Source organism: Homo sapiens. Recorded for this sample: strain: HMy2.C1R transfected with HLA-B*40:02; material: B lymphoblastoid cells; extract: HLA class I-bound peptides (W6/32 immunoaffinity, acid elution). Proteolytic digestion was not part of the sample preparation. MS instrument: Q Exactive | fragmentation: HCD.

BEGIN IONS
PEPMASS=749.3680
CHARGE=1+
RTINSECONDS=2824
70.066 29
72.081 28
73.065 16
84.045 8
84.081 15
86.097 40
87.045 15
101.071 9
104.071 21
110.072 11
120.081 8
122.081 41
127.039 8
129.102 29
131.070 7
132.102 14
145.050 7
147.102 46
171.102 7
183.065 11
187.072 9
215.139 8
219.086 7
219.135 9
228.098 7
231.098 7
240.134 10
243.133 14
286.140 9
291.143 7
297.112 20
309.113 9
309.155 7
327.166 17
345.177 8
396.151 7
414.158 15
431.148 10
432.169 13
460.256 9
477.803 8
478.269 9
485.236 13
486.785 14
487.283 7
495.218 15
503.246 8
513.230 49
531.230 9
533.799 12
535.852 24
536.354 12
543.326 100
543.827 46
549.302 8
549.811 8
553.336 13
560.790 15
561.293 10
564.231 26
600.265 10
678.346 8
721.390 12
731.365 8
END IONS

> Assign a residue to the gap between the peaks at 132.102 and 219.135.
The gap equals 87.033 and corresponds to serine (S), which has a residue mass of 87.032.

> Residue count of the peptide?
It contains 8 residues.

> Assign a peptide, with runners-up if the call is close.
GESGTVSL - 99%

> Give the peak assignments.
513.230 is b6-H2O, 86.097 is immonium L/I, 72.081 is immonium V, 414.158 is b5-H2O, 132.102 is y1, 432.169 is b5, 600.265 is b7-H2O, 187.072 is b2, 219.135 is y2, 84.045 is immonium E-H2O, 731.365 is precursor-H2O

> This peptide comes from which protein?
E3 ubiquitin-protein ligase RNF19A (RNF19A, Q9NV58), residues 577 to 584.

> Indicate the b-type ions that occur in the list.
b2 and b5.